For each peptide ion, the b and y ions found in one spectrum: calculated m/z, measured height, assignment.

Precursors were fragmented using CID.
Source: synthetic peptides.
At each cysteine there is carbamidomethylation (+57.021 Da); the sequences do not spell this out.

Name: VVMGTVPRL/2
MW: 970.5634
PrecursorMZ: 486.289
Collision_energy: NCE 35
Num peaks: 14
199.144 36 b2
242.666 15 y4^2+
288.203 3 y2
330.185 9 b3
385.256 36 y3
387.206 56 b4
420.742 7 b8^2+
436.755 6 y8^2+
585.372 14 y5
587.322 15 b6
642.393 46 y6
773.434 100 y7
840.476 2 b8
872.502 1 y8

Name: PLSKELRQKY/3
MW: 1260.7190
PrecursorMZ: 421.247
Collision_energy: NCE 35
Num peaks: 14
182.081 6 y1
211.144 6 b2
298.176 2 b3
354.214 45 y5^2+
412.753 1 b7^2+
426.271 2 b4
476.782 2 b8^2+
482.782 5 y7^2+
526.298 100 y8^2+
540.830 15 b9^2+
555.314 10 b5
582.840 28 y9^2+
707.420 2 y5
836.462 3 y6

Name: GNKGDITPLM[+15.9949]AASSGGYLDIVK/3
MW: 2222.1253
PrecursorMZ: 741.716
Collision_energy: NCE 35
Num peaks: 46
246.181 4 y2
294.192 2 y5^2+
300.167 2 b3
359.265 8 y3
392.203 1 b8^2+
448.745 2 b9^2+
472.215 2 b5
474.292 19 y4
476.261 3 y9^2+
519.777 5 y10^2+
522.263 12 b10^2+
555.295 3 y11^2+
557.782 19 b11^2+
585.299 40 b6
587.376 17 y5
590.814 7 y12^2+
593.300 41 b12^2+
636.816 29 b13^2+
664.332 28 y13^2+
680.332 30 b14^2+
686.347 30 b7
708.843 27 b15^2+
720.874 7 y14^2+
750.440 9 y6
769.400 44 y15^2+
783.400 1 b8
807.461 41 y7
818.885 40 b17^2+
819.924 49 y16^2+
864.483 78 y8
875.427 27 b18^2+
876.466 6 y17^2+
896.484 8 b9
932.941 23 b19^2+
951.515 39 y9
962.490 3 y19^2+
989.483 22 b20^2+
1026.538 3 y20^2+
1038.547 100 y10
1043.519 9 b10
1109.584 8 y11
1114.556 3 b11
1180.621 4 y12
1185.593 2 b12
1272.625 2 b13
1327.656 1 y13

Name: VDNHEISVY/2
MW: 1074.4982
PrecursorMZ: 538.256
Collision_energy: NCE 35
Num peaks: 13
182.081 45 y1
215.103 1 b2
281.150 10 y2
368.182 6 y3
398.185 2 b7^2+
447.719 23 b8^2+
466.204 1 b4
481.266 1 y4
595.247 2 b5
708.331 26 b6
795.363 24 b7
861.410 1 y7
894.432 100 b8